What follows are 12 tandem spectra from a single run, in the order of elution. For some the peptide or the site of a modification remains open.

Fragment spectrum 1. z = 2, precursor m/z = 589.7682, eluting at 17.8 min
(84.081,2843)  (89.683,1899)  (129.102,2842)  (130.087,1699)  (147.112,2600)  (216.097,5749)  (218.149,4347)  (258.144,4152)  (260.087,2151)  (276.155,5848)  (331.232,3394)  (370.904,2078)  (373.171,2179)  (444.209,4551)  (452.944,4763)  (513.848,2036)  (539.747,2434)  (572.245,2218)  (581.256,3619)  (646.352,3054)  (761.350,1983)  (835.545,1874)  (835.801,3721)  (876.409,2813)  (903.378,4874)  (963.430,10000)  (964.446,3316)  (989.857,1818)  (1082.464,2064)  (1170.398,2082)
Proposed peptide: TNSDDVRDEK, 99%
Marked peaks: imm(K-NH3) 84.08, y1-H2O 129.10, y1-NH3 130.09, y1 147.11, b2 216.10, y2-H2O 258.14, y2 276.16, y3-H2O 373.17, p-NH3++ 581.26, y5 646.35, y7 876.41, b8 903.38, y8 963.43

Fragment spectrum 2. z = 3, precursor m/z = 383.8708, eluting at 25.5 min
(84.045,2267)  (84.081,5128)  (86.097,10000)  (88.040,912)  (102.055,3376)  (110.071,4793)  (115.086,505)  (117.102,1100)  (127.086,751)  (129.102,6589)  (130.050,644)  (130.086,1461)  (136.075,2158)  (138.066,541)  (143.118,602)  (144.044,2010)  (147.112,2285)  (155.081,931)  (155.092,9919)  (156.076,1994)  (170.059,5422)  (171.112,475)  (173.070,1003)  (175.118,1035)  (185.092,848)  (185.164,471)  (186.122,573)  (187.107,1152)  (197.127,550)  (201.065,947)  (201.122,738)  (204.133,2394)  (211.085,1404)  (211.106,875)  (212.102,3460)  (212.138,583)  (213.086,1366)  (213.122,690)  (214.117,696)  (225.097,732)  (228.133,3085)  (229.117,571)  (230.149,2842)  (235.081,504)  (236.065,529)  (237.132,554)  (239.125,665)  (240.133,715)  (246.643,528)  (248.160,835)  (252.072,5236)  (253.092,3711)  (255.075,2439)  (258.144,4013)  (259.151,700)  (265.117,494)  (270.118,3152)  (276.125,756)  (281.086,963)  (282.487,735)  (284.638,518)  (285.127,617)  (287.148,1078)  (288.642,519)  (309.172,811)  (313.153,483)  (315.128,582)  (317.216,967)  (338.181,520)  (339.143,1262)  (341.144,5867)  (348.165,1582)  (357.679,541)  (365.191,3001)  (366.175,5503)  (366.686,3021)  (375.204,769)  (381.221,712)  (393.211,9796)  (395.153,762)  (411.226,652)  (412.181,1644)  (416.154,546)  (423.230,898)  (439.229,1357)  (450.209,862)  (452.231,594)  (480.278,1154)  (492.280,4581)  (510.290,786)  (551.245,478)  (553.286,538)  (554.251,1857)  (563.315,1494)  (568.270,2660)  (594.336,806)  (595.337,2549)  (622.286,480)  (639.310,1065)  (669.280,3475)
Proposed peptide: VQPNEAVYTK via the M+1 peak, 99%
Marked peaks: imm(E-H2O) 84.05, imm(K-NH3) 84.08, imm(E) 102.06, y1-H2O 129.10, y1-NH3 130.09, imm(Y) 136.08, y1 147.11, b2-NH3 211.11, b2 228.13, y2-H2O 230.15, y4-H2O++ 246.64, y2 248.16, NEA internal 315.13, PNE internal 341.14, y3-H2O 393.21, y3 411.23, PNEA internal 412.18, b4 439.23, y8-H2O++ 452.23, y4-H2O 492.28, y4 510.29, b5-NH3 551.25, y5-H2O 563.32, b5 568.27, b6-NH3 622.29, b6 639.31

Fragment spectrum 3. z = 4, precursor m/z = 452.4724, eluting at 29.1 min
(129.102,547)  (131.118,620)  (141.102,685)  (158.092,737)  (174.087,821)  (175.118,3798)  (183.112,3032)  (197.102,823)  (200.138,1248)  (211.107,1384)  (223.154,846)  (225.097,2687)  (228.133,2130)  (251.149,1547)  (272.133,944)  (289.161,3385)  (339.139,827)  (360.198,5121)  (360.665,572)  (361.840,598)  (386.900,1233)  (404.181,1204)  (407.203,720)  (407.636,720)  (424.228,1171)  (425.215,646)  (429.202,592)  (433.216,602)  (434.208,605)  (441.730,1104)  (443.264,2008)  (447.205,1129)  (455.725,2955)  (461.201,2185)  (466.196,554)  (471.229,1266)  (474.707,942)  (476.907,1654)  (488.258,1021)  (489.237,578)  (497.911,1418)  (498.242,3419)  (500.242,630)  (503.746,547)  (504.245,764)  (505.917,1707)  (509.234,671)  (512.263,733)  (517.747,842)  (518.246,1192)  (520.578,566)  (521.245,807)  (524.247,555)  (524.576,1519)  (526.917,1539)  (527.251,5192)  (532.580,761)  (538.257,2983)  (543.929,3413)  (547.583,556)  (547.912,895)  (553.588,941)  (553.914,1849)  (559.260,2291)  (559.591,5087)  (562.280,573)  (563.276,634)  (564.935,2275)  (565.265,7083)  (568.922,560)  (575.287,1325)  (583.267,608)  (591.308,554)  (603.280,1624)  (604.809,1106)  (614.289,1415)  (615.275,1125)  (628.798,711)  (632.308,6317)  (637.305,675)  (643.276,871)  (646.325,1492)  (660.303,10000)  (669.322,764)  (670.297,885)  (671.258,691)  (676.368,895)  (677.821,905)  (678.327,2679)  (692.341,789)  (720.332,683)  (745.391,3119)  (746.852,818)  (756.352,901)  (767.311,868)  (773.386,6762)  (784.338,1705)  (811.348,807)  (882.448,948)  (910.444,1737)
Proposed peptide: LNSHM[+15.9949]NALHLGS[+27.9949]QANR, 85%
Marked peaks: y1-NH3 158.09, y1 175.12, SH-CO internal 197.10, a2 200.14, b2-NH3 211.11, LH-CO internal 223.15, SH internal 225.10, b2 228.13, LH internal 251.15, y2-NH3 272.13, y2 289.16, NSH internal 339.14, y3 360.20, b4-H2O 434.21, y8++ 455.73, y4-NH3 471.23, y4 488.26, y13+++ 498.24, b9-NH3++ 509.23, y9++ 512.26, b9++ 517.75, y14+++ 527.25, y15+++ 565.27, y5 603.28, y11++ 604.81, y6-NH3 643.28, y12-CH4SO++ 646.33, y6 660.30, y12-H2O++ 669.32, y12++ 678.33, y13++ 746.85, y7-NH3 756.35, b7-NH3 767.31, y7 773.39, b7 784.34, y8 910.44

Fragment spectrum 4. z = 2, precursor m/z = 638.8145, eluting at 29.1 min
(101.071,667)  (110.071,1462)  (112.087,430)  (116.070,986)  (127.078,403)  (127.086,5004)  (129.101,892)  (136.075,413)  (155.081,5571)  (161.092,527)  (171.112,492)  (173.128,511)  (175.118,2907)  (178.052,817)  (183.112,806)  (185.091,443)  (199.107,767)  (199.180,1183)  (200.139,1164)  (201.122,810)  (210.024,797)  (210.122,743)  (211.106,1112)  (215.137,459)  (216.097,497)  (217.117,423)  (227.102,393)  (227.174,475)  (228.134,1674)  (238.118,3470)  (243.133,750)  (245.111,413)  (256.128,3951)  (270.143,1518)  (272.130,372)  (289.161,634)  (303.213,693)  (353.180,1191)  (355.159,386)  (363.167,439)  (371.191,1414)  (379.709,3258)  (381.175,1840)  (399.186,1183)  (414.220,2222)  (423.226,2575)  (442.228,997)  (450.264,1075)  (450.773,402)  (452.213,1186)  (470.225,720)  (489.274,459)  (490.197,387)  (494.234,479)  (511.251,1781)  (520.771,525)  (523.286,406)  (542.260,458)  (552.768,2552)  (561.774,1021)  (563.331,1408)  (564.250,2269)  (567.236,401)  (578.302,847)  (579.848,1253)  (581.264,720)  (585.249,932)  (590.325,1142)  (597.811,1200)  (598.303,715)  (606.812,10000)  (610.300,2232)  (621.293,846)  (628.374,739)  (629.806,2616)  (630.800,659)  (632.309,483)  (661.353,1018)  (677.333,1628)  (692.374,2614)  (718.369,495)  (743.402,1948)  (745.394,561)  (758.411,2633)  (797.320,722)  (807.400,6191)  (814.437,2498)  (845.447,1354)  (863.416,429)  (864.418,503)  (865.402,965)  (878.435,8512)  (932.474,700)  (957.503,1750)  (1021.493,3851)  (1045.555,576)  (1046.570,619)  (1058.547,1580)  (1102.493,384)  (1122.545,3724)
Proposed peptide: GPTE[+14.0157]ADELM[+15.9949]KR, 90%
Marked peaks: imm(R-NH3) 112.09, a2 127.09, b2 155.08, PT-CO internal 171.11, y1 175.12, PT internal 199.11, EL-CO internal 215.14, TE[+14.0157]-CO internal 217.12, TE[+14.0157]-H2O internal 227.10, a3 228.13, b3-H2O 238.12, EL internal 243.13, TE[+14.0157] internal 245.11, b3 256.13, y2 303.21, a4 371.19, b4-H2O 381.18, b4 399.19, a5 442.23, b5-H2O 452.21, b5 470.23, y8++ 511.25, y9-H2O++ 552.77, y9++ 561.77, y4 563.33, b6-H2O 567.24, y10-CH4SO++ 578.30, b6 585.25, p-CH4SO++ 606.81, y10++ 610.30, y5-CH4SO 628.37, p-H2O++ 629.81, y5 692.37, y6-CH4SO 743.40, y6 807.40, y7-CH4SO 814.44, y7 878.44, y8 1021.49, y9-CH4SO 1058.55, y9 1122.55

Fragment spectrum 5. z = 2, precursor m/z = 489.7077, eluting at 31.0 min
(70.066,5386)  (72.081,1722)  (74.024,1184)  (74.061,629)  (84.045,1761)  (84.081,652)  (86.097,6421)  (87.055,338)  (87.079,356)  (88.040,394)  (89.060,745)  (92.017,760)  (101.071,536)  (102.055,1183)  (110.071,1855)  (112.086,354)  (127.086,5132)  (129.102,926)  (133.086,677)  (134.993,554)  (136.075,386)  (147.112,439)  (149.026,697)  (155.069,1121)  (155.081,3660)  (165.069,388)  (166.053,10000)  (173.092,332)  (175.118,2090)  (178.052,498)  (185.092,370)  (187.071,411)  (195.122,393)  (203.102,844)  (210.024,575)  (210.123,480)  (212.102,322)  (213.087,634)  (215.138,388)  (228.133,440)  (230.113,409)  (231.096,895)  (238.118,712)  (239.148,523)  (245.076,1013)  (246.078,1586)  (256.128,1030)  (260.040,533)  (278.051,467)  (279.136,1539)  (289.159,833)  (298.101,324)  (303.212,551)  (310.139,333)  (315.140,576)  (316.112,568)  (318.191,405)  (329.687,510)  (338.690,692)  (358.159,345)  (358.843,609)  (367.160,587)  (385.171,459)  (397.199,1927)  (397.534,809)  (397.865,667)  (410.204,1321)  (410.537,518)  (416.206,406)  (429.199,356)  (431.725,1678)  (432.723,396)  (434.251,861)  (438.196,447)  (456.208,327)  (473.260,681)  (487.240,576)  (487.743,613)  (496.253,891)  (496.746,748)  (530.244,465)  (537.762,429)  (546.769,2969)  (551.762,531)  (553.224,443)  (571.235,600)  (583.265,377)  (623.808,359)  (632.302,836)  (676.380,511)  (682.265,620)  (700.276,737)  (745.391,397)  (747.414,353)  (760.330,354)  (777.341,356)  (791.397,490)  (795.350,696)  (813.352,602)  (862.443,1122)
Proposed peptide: GPTEADELM[+15.9949], 99%
Marked peaks: imm(P) 70.07, imm(T) 74.06, imm(E-H2O) 84.05, imm(L/I) 86.10, imm(D) 88.04, imm(E) 102.06, a2 127.09, b2 155.08, y1 166.05, AD internal 187.07, TE-CO internal 203.10, TE-H2O internal 213.09, y2-CH4SO 215.14, a3 228.13, TE internal 231.10, b3-H2O 238.12, DE internal 245.08, b3 256.13, y2 279.14, EAD-H2O internal 298.10, EAD internal 316.11, DEL internal 358.16, b4-H2O 367.16, b4 385.17, ADEL internal 429.20, b5-H2O 438.20, b5 456.21, y5-CH4SO 530.24, b6-H2O 553.22, b6 571.24, b7-H2O 682.27, b7 700.28, y7-CH4SO 760.33, b8-H2O 795.35, b8 813.35

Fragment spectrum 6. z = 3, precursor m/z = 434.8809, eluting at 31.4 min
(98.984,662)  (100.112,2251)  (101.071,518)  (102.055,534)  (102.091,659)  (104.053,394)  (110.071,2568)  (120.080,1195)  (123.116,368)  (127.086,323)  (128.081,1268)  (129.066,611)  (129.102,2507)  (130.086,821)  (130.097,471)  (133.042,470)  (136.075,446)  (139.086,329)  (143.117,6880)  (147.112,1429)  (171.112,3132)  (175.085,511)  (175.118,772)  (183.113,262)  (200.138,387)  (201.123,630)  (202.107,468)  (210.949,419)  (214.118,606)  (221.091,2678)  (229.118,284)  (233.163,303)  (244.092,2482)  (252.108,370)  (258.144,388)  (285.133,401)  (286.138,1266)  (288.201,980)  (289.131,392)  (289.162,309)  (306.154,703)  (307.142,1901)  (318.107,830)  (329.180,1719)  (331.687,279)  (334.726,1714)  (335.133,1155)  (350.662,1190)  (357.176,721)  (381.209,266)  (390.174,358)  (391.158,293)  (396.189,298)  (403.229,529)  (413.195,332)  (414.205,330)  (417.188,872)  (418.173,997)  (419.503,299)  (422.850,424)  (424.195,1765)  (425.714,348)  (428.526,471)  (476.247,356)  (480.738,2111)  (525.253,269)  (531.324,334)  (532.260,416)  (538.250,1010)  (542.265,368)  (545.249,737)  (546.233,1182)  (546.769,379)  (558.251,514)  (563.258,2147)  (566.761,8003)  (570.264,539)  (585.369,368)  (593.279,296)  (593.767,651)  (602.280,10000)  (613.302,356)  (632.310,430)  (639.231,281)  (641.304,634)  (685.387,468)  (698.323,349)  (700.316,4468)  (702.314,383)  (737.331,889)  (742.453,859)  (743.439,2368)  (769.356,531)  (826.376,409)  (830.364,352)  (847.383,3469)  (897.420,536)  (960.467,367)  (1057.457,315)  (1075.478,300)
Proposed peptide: VAGDIFHQQC[+57.0215]K, 99%
Marked peaks: imm(Q) 101.07, imm(H) 110.07, imm(F) 120.08, AG internal 129.07, y1-H2O 129.10, y1-NH3 130.09, imm(C(cam)) 133.04, a2 143.12, y1 147.11, b2 171.11, a3 200.14, DI-CO internal 201.12, DI internal 229.12, AGD internal 244.09, FH internal 285.13, GDI internal 286.14, y2-H2O 289.13, y2 307.14, y5++ 350.66, AGDI internal 357.18, FHQ internal 413.20, y3-H2O 417.19, y3-NH3 418.17, y6++ 424.20, b8-H2O++ 425.71, y7++ 480.74, y8++ 538.25, y4-H2O 545.25, y4-NH3 546.23, y9-NH3++ 558.25, y4 563.26, y9++ 566.76, y10-H2O++ 593.28, y10-NH3++ 593.77, y10++ 602.28, y5 700.32, y6-NH3 830.36, y6 847.38, y7 960.47

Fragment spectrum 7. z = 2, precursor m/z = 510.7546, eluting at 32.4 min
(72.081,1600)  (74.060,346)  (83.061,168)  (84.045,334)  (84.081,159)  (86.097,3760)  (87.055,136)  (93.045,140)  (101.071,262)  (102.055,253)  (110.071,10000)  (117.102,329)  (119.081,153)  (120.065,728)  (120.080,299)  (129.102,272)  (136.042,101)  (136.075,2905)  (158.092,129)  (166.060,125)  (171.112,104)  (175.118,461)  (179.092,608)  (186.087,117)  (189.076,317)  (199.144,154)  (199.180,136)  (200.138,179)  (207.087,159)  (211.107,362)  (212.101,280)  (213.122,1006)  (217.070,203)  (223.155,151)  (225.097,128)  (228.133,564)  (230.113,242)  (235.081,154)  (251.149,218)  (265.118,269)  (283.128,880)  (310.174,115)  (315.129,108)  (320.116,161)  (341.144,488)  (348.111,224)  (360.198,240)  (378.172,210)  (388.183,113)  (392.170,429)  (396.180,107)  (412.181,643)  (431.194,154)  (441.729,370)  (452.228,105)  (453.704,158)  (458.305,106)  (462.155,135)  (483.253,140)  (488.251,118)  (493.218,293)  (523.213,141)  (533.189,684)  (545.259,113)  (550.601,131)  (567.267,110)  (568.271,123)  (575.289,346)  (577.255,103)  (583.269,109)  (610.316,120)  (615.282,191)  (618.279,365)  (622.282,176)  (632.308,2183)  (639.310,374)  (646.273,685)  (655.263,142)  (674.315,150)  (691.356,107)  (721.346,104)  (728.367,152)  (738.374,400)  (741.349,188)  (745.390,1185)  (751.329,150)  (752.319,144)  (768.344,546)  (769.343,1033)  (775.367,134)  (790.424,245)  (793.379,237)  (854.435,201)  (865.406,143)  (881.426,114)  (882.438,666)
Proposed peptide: VQPNEAVYT, 70%
Marked peaks: imm(V) 72.08, imm(T) 74.06, imm(E-H2O) 84.05, imm(N) 87.06, imm(Q) 101.07, y1-H2O 102.06, y1 120.07, imm(Y) 136.08, a2 200.14, b2-NH3 211.11, b2 228.13, y2-H2O 265.12, y2 283.13, NEA internal 315.13, PNE internal 341.14, PNEA internal 412.18, b5 568.27, b6-NH3 622.28, b6 639.31, PNEAVY internal 674.32, b7-NH3 721.35, b7 738.37, y7-H2O 775.37, y7 793.38

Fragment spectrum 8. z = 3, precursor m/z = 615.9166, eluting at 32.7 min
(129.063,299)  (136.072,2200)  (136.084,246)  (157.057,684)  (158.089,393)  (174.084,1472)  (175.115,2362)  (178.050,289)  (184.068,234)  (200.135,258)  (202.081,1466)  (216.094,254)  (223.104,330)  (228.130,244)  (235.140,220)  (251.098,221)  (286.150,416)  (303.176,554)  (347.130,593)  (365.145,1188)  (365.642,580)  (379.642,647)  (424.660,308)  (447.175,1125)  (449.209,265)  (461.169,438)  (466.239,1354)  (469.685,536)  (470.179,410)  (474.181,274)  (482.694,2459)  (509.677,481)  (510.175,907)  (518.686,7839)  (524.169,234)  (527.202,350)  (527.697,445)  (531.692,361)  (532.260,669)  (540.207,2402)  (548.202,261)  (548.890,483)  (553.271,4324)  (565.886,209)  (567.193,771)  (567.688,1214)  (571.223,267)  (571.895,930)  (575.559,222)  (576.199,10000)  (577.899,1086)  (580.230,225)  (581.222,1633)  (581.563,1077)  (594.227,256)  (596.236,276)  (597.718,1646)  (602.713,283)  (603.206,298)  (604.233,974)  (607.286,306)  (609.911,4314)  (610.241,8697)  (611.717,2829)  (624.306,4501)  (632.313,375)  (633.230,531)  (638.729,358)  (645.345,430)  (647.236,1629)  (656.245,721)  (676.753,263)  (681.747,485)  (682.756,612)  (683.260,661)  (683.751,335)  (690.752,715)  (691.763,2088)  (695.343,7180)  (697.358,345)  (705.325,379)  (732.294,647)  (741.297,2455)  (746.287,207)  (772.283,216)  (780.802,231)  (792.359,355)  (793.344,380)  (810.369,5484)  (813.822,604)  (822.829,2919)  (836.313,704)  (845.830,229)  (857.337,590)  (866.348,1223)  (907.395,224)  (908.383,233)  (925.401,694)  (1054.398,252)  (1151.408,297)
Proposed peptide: NSYVAGQYDDAASYQR with a calcium ion in place of two protons (+37.947 Da); the site is not settled, 90%
Marked peaks: imm(Y) 136.07, y1-NH3 158.09, a2 174.08, y1 175.12, b2-H2O 184.07, b2 202.08, y2-NH3 286.15, y2 303.18, b3-H2O 347.13, b3 365.15, y3-NH3 449.21, y3 466.24, y14+++ 548.89, y4 553.27, y15+++ 577.90, y5-NH3 607.29, p-H2O+++ 609.91, p-NH3+++ 610.24, y5 624.31, y11-H2O++ 647.24, y11++ 656.25, y12-H2O++ 682.76, y12-H2O++ iso1 683.26, y12++ 691.76, y6 695.34, y13-H2O++ 732.29, y13++ 741.30, y7-H2O 792.36, y7-NH3 793.34, y7 810.37, y14-H2O++ 813.82, y14++ 822.83, y15-H2O++ 857.34, y15++ 866.35

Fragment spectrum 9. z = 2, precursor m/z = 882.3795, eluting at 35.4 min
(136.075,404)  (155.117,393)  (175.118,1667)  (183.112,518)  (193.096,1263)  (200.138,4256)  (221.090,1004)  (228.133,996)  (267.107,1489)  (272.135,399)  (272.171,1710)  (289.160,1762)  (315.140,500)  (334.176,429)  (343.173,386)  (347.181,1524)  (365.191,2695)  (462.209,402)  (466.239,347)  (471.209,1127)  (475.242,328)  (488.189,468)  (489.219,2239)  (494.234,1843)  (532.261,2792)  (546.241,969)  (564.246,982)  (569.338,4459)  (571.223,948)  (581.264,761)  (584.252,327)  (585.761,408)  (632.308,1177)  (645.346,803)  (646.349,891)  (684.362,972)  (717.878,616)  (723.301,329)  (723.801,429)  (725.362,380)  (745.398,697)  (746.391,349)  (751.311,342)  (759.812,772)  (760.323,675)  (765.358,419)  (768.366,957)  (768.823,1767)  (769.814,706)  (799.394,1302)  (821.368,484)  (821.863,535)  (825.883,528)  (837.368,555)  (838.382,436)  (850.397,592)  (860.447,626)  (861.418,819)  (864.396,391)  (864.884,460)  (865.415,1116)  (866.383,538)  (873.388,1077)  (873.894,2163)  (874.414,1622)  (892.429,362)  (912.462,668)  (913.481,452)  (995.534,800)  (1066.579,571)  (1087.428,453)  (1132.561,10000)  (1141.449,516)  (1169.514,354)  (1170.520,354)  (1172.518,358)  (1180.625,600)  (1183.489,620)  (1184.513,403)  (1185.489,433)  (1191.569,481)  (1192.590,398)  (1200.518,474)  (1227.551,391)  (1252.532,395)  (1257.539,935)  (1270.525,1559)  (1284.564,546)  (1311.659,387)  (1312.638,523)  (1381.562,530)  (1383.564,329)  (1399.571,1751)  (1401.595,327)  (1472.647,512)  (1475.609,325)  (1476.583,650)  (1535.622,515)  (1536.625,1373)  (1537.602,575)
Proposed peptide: NIHESC[+57.0215]M[+31.9898]SQIGWNR, 80%; alternatively NIHESC[+57.0215]MSQIGW[+31.9898]NR, 5%
The site of the modification is ambiguous.
Marked peaks under the best match: y1 175.12, a2 200.14, b2 228.13, y2-NH3 272.14, y2 289.16, b3-H2O 347.18, b3 365.19, a4 466.24, y3 475.24, b4 494.23, y4 532.26, b5-NH3 564.25, b5 581.26, y5 645.35, y12-H2O++ 759.81, y12++ 768.82, y7 860.45, p-H2O++ 873.39, p-H2O++ iso1 873.89, y9 1183.49, y10-H2O 1252.53, y10 1270.53, y11-H2O 1381.56, y11 1399.57, b12 1475.61, y12 1536.63

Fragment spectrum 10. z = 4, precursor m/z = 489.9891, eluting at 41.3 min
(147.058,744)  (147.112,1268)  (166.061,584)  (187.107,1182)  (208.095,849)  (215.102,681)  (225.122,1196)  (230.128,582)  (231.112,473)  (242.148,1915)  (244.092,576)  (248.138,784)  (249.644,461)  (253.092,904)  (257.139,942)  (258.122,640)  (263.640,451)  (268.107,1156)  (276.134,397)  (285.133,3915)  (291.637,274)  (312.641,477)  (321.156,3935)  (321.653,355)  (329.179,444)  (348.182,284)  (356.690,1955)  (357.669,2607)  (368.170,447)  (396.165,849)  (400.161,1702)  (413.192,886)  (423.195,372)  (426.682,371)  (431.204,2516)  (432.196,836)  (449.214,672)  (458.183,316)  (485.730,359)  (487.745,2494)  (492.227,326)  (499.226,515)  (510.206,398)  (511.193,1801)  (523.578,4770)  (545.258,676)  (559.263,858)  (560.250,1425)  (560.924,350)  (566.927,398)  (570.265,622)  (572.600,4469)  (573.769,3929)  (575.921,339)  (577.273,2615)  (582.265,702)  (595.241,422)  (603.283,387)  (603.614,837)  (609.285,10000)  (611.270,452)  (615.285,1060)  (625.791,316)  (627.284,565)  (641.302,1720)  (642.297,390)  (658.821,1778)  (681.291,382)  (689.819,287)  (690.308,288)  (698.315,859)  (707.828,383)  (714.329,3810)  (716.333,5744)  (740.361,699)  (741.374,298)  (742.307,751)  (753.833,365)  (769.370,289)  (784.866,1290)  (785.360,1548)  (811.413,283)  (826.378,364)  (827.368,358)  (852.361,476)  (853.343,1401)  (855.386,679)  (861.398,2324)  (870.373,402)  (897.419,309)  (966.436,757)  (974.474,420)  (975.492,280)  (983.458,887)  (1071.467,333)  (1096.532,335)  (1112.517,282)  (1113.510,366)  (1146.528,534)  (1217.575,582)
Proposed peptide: LQFHDVAGDIFHQQC[+71.0371]K, 75%
Marked peaks: y1 147.11, DV-CO internal 187.11, DV internal 215.10, b2-NH3 225.12, b2 242.15, AGD internal 244.09, QF-CO internal 248.14, HD internal 253.09, FH-CO internal 257.14, b4++ 263.64, QF internal 276.13, FH internal 285.13, b5-NH3++ 312.64, y2 321.16, y5++ 357.67, FHD internal 400.16, QFH internal 413.19, HDVA internal 423.20, y6++ 431.20, y3 449.21, p-NH3++++ 485.73, y7++ 487.75, b9++ 492.23, FHDV internal 499.23, y13+++ 523.58, y8++ 545.26, y4-H2O 559.26, y4-NH3 560.25, y14+++ 572.60, y9++ 573.77, y4 577.27, y10++ 609.29, y15+++ 615.29, b5 641.30, y11++ 658.82, y12-NH3++ 707.83, y5 714.33, y12++ 716.33, b6 740.36, y13++ 784.87, b7 811.41, y6 861.40, b9-NH3 966.44, y7 974.47, b9 983.46, b10 1096.53, y9 1146.53, y10 1217.58

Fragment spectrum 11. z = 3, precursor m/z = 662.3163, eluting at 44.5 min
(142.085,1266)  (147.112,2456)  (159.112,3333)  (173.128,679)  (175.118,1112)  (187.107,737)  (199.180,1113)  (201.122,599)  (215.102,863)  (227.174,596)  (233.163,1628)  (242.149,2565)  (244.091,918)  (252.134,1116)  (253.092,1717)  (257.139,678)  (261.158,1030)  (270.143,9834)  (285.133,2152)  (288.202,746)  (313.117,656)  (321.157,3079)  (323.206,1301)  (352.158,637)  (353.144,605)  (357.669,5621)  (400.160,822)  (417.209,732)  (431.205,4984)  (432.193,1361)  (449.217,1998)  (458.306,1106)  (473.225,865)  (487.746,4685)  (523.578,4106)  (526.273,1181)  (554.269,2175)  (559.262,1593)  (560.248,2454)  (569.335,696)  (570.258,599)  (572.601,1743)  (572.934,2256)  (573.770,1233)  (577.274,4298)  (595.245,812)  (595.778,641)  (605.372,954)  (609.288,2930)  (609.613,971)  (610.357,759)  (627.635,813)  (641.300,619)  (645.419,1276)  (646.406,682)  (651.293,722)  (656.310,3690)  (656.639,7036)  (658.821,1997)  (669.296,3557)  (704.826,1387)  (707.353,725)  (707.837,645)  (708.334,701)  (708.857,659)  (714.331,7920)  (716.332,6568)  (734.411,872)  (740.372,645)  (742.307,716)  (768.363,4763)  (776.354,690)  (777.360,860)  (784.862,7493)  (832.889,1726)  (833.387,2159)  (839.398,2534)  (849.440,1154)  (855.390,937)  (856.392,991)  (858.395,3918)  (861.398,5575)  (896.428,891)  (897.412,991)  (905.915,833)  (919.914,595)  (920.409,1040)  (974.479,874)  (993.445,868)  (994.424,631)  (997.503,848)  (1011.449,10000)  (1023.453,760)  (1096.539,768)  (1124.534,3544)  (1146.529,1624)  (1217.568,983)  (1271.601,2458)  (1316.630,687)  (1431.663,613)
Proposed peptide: none found

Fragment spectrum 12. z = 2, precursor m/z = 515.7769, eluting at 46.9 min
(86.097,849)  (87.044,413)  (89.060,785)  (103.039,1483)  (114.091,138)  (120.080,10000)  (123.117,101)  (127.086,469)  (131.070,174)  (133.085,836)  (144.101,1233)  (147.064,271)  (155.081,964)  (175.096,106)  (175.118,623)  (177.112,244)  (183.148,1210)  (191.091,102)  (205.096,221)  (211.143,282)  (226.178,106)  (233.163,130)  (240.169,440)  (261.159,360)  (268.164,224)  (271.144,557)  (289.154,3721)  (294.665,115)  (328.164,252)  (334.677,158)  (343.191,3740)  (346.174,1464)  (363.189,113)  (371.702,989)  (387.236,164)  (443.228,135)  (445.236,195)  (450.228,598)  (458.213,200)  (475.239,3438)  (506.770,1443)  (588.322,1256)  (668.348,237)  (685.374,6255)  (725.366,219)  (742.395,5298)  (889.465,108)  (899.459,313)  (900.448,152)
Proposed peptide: [+27.9949]-IFGPIWNR, 90%
Marked peaks: imm(L/I) 86.10, a1 114.09, imm(F) 120.08, GP-CO internal 127.09, GP internal 155.08, y1 175.12, PI-CO internal 183.15, FG internal 205.10, PI internal 211.14, a2 261.16, GPI internal 268.16, b2-H2O 271.14, b2 289.15, y4++ 294.67, b3-H2O 328.16, y5-NH3++ 334.68, y5++ 343.19, b3 346.17, y6-NH3++ 363.19, y6++ 371.70, b4 443.23, y7++ 445.24, y3-NH3 458.21, y3 475.24, p-H2O++ 506.77, y4 588.32, y5-NH3 668.35, y5 685.37, y6-NH3 725.37, b6 742.40, y7 889.47

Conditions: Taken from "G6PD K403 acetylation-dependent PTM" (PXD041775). Species of origin: Homo sapiens. Sample conditions: strain: HEK293T; material: immunoprecipitated Flag-tagged G6PD (gel band); extract: anti-Flag immunoprecipitation, in-gel tryptic digest. The protease here was trypsin. Spectra were recorded on Q Exactive using HCD fragmentation.